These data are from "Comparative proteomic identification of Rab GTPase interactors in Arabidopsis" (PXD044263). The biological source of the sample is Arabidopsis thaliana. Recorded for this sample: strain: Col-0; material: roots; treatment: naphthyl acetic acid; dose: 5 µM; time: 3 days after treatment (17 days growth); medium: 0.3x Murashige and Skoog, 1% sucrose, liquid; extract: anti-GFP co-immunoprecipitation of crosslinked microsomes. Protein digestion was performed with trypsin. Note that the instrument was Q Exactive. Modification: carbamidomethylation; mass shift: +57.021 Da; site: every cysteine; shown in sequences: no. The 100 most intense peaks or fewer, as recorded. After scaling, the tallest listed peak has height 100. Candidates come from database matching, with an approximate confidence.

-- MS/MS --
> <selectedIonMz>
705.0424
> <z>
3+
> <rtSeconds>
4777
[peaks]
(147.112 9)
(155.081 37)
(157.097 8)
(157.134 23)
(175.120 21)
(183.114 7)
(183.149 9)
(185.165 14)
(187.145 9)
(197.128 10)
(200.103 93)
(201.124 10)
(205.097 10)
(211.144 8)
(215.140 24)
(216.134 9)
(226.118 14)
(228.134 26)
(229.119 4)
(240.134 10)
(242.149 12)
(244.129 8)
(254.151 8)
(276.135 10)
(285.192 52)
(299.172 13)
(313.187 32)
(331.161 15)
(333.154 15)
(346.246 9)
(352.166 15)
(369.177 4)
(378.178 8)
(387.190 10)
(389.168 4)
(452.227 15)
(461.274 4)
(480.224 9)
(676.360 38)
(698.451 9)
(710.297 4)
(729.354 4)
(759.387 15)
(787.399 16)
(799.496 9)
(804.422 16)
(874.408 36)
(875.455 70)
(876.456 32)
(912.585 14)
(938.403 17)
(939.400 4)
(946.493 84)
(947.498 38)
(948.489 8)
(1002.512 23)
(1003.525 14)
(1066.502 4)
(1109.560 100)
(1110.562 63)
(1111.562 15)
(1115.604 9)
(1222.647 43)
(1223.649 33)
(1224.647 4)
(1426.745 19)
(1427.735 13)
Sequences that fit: {"AGAIVGAFGFLYAAQSQDKAK": 0.99}
Calculated mass: 2112.1004 Da | Mass error: +2.4 ppm | Backbone bonds with an ion: 14 of 20 | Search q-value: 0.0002 | Precursor neutral mass: 2112.105 Da
Assigned peaks:
147.112 y1
157.097 int(VG)
200.103 b3
201.124 y2-NH3
205.097 int(FG)
228.134 int(VGA)
242.149 int(GAI)
244.129 int(DK)
276.135 int(GAF)
285.192 a4
313.187 b4
333.154 int(GAFG)
346.246 y3
352.166 int(FGF)
461.274 y4
676.360 y6
787.399 y14++
804.422 y7
875.455 y8
876.456 y8 isotope
946.493 y9
947.498 y9 isotope
948.489 b19++
1109.560 y10
1110.562 y10 isotope
1111.562 y10 2nd isotope
1222.647 y11
1223.649 y11 isotope
1224.647 y11 2nd isotope
1426.745 y13
1427.735 y13 isotope
Probable second peptide in the scan: SKDVTATDILKDLVEM[+15.9949]CR [z=3] - y1 175.120, b2 216.134, b3 331.161, y5 710.297, y7 938.403, y8 1066.502